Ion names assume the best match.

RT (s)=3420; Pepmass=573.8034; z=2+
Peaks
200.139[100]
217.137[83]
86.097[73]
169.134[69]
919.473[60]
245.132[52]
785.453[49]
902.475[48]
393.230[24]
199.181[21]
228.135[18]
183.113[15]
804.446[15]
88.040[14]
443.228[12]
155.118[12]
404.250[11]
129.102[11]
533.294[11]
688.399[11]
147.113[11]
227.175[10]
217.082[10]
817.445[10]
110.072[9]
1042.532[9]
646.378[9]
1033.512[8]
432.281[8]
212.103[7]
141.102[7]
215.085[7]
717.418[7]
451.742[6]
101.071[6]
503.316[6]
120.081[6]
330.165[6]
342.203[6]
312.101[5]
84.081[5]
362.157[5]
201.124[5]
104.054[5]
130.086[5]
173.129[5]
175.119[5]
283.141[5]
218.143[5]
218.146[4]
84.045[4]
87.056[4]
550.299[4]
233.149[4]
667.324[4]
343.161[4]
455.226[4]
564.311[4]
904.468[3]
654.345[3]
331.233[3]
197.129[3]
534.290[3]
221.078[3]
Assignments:
ion	m/z
immonium E-18	84.045
immonium K-17	84.081
immonium L/I	86.097
a1	87.056
immonium D	88.040
y1-18	129.102
y1-17	130.086
y1	147.113
a2	200.139
b2	228.135
b3	343.161
y4	404.250
y5	533.294
y6	646.378
y7	717.418
y8	804.446
y9	919.473
Best hit: NIDSAIEGSLK - 99%
Modifications: none | Precursor error: -0.5 ppm | Share of listed intensity explained: 38% | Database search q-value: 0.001 | Protein match: Aldo/keto reductase (F7D13_14180, A0ABX6EJX9) | Location: 110-120 | Neutral mass: 1145.592 Da | Residues the ladder does not order: N1-I2, G8-L10

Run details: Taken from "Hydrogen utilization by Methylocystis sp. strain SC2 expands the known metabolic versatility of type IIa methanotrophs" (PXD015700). Source species: Methylocystis hydrogenophila. The sample: strain: SC2; material: cells. Peptides were produced with trypsin as the protease. Note that the instrument was Q Exactive.